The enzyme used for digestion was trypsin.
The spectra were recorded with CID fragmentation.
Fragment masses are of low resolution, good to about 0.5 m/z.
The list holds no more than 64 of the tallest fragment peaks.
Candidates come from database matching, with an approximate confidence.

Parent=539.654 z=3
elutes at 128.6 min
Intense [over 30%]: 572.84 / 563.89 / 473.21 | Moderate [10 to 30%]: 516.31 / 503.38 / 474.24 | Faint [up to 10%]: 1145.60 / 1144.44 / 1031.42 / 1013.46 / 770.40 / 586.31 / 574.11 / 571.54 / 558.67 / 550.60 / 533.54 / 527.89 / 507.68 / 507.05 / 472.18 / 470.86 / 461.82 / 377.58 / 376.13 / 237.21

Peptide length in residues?
A total of 10 residues.

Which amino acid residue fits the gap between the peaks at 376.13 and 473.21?
A gap of 97.08 fits proline (P), residue mass 97.05.

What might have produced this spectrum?
- (tmt)-LDQLAC(cam)TLPK(tmt) - 0.95

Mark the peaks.
- 237.21: y2++
- 376.13: y1
- 473.21: y2
- 474.24: y2 iso1
- 516.31: y7++ or b7++
- 533.54: prec-H2O+++
- 563.89: b8-H2O++
- 572.84: b8++
- 770.40: b5
- 1144.44: b8
- 1145.60: b8 iso1

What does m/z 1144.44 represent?
That's b8 at m/z 1144.44, in other words the first 8 residues (LDQLACTL), charge 1+.

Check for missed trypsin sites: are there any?
Zero.